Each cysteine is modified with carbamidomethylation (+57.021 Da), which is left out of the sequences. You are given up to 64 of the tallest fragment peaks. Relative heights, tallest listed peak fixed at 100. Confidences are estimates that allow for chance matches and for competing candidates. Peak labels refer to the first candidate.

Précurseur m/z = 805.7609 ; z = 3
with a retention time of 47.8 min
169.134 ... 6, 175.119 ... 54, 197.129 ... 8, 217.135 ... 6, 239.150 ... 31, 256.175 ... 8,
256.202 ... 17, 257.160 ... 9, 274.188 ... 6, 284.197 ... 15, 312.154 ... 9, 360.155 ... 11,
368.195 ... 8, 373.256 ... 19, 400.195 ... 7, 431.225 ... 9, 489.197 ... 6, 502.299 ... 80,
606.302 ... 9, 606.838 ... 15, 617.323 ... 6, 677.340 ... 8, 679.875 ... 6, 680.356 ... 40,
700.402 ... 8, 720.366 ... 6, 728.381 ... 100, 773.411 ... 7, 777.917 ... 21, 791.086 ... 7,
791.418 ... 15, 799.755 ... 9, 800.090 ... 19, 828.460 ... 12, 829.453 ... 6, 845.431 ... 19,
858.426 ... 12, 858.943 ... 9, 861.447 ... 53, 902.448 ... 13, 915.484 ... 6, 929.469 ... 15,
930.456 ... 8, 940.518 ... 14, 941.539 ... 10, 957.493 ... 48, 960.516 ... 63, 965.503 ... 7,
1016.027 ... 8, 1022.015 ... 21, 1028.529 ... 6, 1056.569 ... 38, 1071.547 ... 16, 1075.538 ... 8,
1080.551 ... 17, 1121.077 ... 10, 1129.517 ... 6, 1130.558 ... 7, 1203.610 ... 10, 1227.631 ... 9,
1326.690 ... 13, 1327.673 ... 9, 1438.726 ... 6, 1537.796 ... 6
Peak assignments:
175.12 y1 +R
274.19 y2 +V
373.26 y3 +V
502.30 y4 +E
617.32 y5 +D
861.45 y7 +PF
431.23 y7^2+
960.52 y8 +V
1075.54 y9 +D
1203.61 y10 +Q
680.36 y11^2+ +R
965.50 y17^2+
1016.03 y18^2+ +T
1080.55 y19^2+ +E
256.18 b2 +VR
700.40 b6
828.46 b8 +GA
941.54 b9 +L
1056.57 b10 +D
606.84 b11^2+ +R
728.38 b13^2+ +QD
777.92 b14^2+ +V
957.49 b17^2+ +PFD
1022.02 b18^2+ +E
1071.55 b19^2+ +V
1121.08 b20^2+ +V
257.16 y2-17
239.15 b2-17
368.20 b3-17
1438.73 b13-17
1537.80 b14-17
799.76 prec-18^3+
800.09 prec-17^3+
169.13 int VP-28
197.13 int VP
312.15 int DVP
360.16 int PFD
400.20 int DRQ
489.20 int PFDE
Leading candidate: VRETTLGALDRQDVPFDEVVR
Confidence in the match: 99%
Formula: C104H171N31O35 | Theoretical neutral mass: 2414.2554 Da | Intensity explained: 77% | Bond coverage: 16 of 20 | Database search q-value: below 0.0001 | Measured neutral mass: 2414.261 Da

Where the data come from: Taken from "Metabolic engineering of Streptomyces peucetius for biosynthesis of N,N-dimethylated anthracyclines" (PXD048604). In terms of species, the sample is from Streptomyces peucetius subsp. caesius. Protein digestion was performed with trypsin. Spectra from Q Exactive HF, fragmentation method HCD.